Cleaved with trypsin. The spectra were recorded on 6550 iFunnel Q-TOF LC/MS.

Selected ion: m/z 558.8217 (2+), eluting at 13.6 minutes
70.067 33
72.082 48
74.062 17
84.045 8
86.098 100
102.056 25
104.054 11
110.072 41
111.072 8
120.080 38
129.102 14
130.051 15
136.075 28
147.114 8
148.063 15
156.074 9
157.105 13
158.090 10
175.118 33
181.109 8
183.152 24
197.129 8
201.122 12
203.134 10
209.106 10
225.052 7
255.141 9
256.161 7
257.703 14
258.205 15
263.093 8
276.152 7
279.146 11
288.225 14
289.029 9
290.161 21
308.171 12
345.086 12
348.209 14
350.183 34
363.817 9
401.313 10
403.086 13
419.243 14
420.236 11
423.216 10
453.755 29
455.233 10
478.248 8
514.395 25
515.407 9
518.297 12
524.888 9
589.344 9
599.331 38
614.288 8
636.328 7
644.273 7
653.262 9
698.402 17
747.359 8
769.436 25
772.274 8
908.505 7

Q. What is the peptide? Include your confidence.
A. PLHAVPMPVR
Posterior probability: 99%

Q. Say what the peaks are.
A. 86.098 = immonium L/I | 72.082 = immonium V | 110.072 = immonium H | 599.331 = y5 | 175.118 = y1 | 70.067 = immonium P | 453.755 = y8++ | 769.436 = y7 | 183.152 = a2 | 698.402 = y6 | 419.243 = b4 | 348.209 = b3 | 308.171 = internal HAV | 104.054 = immonium M | 158.090 = y1-NH3 | 197.129 = internal VP